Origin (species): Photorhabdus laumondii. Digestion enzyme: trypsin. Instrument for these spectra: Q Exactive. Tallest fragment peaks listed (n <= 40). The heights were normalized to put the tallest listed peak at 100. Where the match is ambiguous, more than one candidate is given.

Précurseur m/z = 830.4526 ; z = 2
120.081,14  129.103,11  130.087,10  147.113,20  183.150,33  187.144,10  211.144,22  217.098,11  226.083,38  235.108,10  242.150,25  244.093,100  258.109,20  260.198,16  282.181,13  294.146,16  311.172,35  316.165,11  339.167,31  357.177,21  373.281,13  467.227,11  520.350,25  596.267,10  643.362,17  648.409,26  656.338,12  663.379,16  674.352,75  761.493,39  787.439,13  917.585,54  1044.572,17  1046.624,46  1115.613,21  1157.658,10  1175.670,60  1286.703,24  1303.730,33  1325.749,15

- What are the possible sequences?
  ENIQEEGVIQFLLK 99%

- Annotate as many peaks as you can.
  147.11 [y1+], 260.20 [y2+], 373.28 [y3+], 520.35 [y4+], 648.41 [y5+], 761.49 [y6+], 917.59 [y8+], 1046.62 [y9+], 1175.67 [y10+], 1303.73 [y11+], 244.09 [b2+], 357.18 [b3+], 129.10 [y1-H2O+], 130.09 [y1-NH3+], 1157.66 [y10-H2O+], 1286.70 [y11-NH3+], 643.36 [y11-H2O++], 226.08 [b2-H2O+], 339.17 [b3-H2O+], 467.23 [b4-H2O+], 596.27 [b5-H2O+], 242.15 [internal IQ], 258.11 [internal QE], 120.08 [Imm-F]